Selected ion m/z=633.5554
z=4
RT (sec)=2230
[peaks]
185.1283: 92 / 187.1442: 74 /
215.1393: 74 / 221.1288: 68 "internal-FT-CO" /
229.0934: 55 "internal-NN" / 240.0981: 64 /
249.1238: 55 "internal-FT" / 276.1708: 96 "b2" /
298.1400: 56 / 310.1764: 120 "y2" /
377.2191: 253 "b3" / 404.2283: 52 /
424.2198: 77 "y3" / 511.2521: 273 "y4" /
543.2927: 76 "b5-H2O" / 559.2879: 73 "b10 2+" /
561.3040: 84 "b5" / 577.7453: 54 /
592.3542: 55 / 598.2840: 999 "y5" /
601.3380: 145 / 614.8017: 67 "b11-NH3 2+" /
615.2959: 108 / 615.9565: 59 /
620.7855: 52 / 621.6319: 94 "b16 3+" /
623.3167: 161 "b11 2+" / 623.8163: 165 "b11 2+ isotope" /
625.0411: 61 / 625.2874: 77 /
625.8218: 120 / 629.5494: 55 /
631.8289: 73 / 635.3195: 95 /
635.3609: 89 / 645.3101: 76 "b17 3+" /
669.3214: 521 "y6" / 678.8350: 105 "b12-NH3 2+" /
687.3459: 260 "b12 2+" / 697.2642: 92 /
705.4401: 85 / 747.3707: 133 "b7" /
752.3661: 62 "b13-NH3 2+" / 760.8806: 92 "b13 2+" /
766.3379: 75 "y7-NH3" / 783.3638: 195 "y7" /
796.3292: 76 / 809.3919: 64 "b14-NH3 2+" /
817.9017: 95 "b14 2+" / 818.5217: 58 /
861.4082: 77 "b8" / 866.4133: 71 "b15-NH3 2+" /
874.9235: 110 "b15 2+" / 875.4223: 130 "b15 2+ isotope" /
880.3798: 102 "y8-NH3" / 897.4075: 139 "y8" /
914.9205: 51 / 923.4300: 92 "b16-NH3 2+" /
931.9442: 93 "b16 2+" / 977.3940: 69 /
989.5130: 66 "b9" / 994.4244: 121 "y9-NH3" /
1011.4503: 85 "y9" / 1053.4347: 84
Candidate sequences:
1. KFTPSADNKQQQFNNNASSNYK | 99%
Mods: none | Molecular formula: C108H163N33O38 | Calculated monoisotopic mass: 2530.1837 Da | Precursor mass error: +3.5 ppm | Bond coverage: 17 of 21 | Protein's organism: Drosophila melanogaster | Neutral mass: 2530.192 Da | Order not shown by the fragments: K1-F2, P4-S5, A6-D7, Y21-K22

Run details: Source species: Drosophila melanogaster. Sample details: strain: S2R+; material: cells; silac mix: Hakai knockdown (heavy) vs lacZ control knockdown (light), forward. Proteolysis: trypsin. The measurements used Q Exactive Plus as the mass spectrometer and HCD for fragmentation.